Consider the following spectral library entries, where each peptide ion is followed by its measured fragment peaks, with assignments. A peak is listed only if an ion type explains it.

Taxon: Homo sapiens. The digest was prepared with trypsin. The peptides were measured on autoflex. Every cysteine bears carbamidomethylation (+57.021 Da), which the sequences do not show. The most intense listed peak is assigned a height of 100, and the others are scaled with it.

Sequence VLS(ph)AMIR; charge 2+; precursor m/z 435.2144
<peaks>
m_z:213.161; intensity:2; assignment:b2
m_z:370.085; intensity:2; assignment:internal S(ph)AM
m_z:386.228; intensity:5; assignment:precursor-H3PO4++
m_z:402.218; intensity:1; assignment:y3-NH3
m_z:419.238; intensity:10; assignment:y3
m_z:451.199; intensity:2; assignment:b4
m_z:473.254; intensity:2; assignment:y4-NH3
m_z:490.280; intensity:22; assignment:y4
m_z:559.299; intensity:98; assignment:y5-H3PO4
m_z:657.275; intensity:24; assignment:y5
m_z:672.384; intensity:100; assignment:y6-H3PO4
</peaks>
Confidence: 90%

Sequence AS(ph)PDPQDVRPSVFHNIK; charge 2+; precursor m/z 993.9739
<peaks>
m_z:260.200; intensity:5; assignment:y2
m_z:353.143; intensity:6; assignment:b4-H3PO4
m_z:374.241; intensity:7; assignment:y3
m_z:451.122; intensity:4; assignment:b4
m_z:598.850; intensity:4; assignment:y10++
m_z:658.358; intensity:3; assignment:y5
m_z:759.909; intensity:14; assignment:y13-H2O++
m_z:768.917; intensity:64; assignment:y13++
m_z:807.368; intensity:4; assignment:b14++
m_z:815.387; intensity:20; assignment:b15-H3PO4++
m_z:866.446; intensity:6; assignment:y15-NH3++
m_z:874.958; intensity:12; assignment:y15++
m_z:941.527; intensity:4; assignment:y8
m_z:944.986; intensity:78; assignment:precursor-H3PO4++
m_z:945.483; intensity:100; assignment:precursor-H3PO4++ isotope
m_z:948.445; intensity:4; assignment:b9-H3PO4
m_z:1097.616; intensity:5; assignment:y9
m_z:1515.724; intensity:7; assignment:b14-H3PO4
</peaks>
Confidence: 99%